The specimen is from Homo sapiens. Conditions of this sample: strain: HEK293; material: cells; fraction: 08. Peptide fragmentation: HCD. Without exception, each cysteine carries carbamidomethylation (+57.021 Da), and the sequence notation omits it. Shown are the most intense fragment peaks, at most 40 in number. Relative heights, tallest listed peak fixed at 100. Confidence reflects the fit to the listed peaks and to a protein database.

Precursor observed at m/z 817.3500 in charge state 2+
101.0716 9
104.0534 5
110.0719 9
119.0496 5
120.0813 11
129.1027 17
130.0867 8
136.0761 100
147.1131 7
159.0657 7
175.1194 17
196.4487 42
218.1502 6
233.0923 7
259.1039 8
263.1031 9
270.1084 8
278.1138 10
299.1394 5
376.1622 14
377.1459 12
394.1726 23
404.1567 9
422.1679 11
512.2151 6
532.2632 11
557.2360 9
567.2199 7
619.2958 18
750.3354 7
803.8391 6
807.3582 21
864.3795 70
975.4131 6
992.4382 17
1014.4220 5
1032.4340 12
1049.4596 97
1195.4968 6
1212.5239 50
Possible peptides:
  GSGGYYGQGGMSGGGWR (prob. 99%)
PTMs: none | Explained intensity: 73% | Source protein: Heterogeneous nuclear ribonucleoprotein H3 (HNRNPH3, P31942) | Species: Homo sapiens | Measured neutral mass: 1632.685 Da
Fragment ions: y1 175.1194 | y5 532.2632 | y6 619.2958 | y7 750.3354 | y8 807.3582 | y9 864.3795 | y10 992.4382 | y11 1049.4596 | y12 1212.5239 | b4 259.1039 | b5 422.1679 | y10-NH3 975.4131 | y11-NH3 1032.4340 | y12-NH3 1195.4968 | b5-H2O 404.1567 | b6-H2O 567.2199 | a5 394.1726 | int GGY 278.1138 | int YYGQ 512.2151 | imm. Q 101.0716 | imm. M 104.0534 | imm. Y 136.0761